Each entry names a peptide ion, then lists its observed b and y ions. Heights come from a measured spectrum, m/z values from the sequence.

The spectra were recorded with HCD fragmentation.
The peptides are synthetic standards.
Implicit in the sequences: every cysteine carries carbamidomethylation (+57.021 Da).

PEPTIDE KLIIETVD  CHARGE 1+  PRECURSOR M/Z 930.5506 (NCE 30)
[
  233.113 / 6% = y2
  242.186 / 30% = b2
  334.161 / 10% = y3
  355.270 / 83% = b3
  463.203 / 13% = y4
  468.354 / 100% = b4
  576.288 / 7% = y5
  597.397 / 83% = b5
  698.445 / 60% = b6
  797.513 / 80% = b7
]

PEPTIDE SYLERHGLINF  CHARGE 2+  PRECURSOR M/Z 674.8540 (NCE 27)
[
  166.086 / 29% = y1
  251.103 / 17% = b2
  280.129 / 31% = y2
  364.187 / 4% = b3
  393.213 / 8% = y3
  422.209 / 22% = b7++
  478.751 / 70% = b8++
  535.293 / 51% = b9++
  549.806 / 11% = y9++
  592.315 / 100% = b10++
  631.338 / 6% = y10++
  649.330 / 11% = b5
  700.378 / 6% = y6
  786.389 / 15% = b6
  843.411 / 12% = b7
  856.479 / 9% = y7
  956.495 / 39% = b8
  985.521 / 16% = y8
  1069.579 / 51% = b9
  1098.605 / 21% = y9
]

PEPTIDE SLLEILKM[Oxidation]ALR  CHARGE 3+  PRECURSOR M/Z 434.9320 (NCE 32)
[
  175.119 / 24% = y1
  201.123 / 63% = b2
  288.203 / 7% = y2
  314.207 / 5% = b3
  317.689 / 23% = y5++
  359.240 / 23% = y3
  374.231 / 35% = y6++
  430.773 / 57% = y7++
  495.294 / 50% = y8++
  506.276 / 40% = y4
  551.836 / 100% = y9++
  556.334 / 1% = b5
  608.378 / 9% = y10++
  634.370 / 67% = y5
  747.455 / 63% = y6
  860.539 / 35% = y7
  989.581 / 11% = y8
]

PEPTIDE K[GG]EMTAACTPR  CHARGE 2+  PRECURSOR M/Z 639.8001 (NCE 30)
[
  175.119 / 4% = y1
  272.172 / 11% = y2
  372.188 / 23% = b2
  373.219 / 6% = y3
  503.228 / 18% = b3
  533.250 / 9% = y4
  604.287 / 26% = y5
  675.324 / 34% = y6
  776.372 / 47% = y7
  906.381 / 4% = b7
  907.412 / 100% = y8
  1007.428 / 4% = b8
  1036.455 / 27% = y9
]

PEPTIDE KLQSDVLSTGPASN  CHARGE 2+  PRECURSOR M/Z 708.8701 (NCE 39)
[
  133.061 / 77% = y1
  220.093 / 94% = y2
  242.186 / 15% = b2
  291.130 / 8% = y3
  370.245 / 26% = b3
  388.183 / 60% = y4
  392.732 / 9% = b7++
  436.248 / 6% = b8++
  445.204 / 32% = y5
  457.277 / 9% = b4
  515.282 / 9% = b10++
  546.252 / 6% = y6
  572.304 / 53% = b5
  633.284 / 4% = y7
  671.372 / 100% = b6
  784.456 / 51% = b7
  871.488 / 15% = b8
  972.536 / 4% = b9
  1029.557 / 42% = b10
]

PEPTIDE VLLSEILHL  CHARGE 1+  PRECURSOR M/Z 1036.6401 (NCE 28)
[
  213.160 / 6% = b2
  269.161 / 78% = y2
  326.244 / 5% = b3
  382.245 / 54% = y3
  495.329 / 21% = y4
  542.318 / 54% = b5
  624.372 / 8% = y5
  655.403 / 71% = b6
  711.404 / 17% = y6
  768.487 / 30% = b7
  824.488 / 10% = y7
  905.545 / 100% = b8
]

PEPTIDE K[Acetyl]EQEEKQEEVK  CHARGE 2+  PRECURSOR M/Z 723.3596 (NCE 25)
[
  147.113 / 55% = y1
  246.181 / 100% = y2
  300.155 / 24% = b2
  375.224 / 20% = y3
  428.214 / 23% = b3
  504.266 / 17% = y4
  557.257 / 20% = b4
  573.786 / 49% = y9++
  600.773 / 18% = b9++
  632.325 / 17% = y5
  650.307 / 24% = b10++
  686.299 / 47% = b5
  760.420 / 43% = y6
  889.463 / 24% = y7
  1018.505 / 21% = y8
  1146.564 / 26% = y9
  1200.538 / 92% = b9
  1299.606 / 86% = b10
]

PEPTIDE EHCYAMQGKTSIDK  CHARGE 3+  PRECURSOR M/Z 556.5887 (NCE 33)
[
  147.113 / 66% = y1
  262.140 / 62% = y2
  267.109 / 88% = b2
  346.203 / 3% = y6++
  374.714 / 10% = y7++
  375.224 / 15% = y3
  427.139 / 32% = b3
  438.743 / 8% = y8++
  462.256 / 27% = y4
  504.263 / 16% = y9++
  539.782 / 24% = y10++
  553.231 / 2% = b9++
  563.304 / 70% = y5
  590.203 / 18% = b4
  621.313 / 40% = y11++
  647.271 / 2% = b11++
  661.240 / 64% = b5
  691.398 / 13% = y6
  701.329 / 88% = y12++
  748.420 / 100% = y7
  769.858 / 4% = y13++
  792.280 / 22% = b6
  876.479 / 30% = y8
  920.339 / 4% = b7
  977.360 / 3% = b8
  1007.519 / 25% = y9
  1078.556 / 25% = y10
]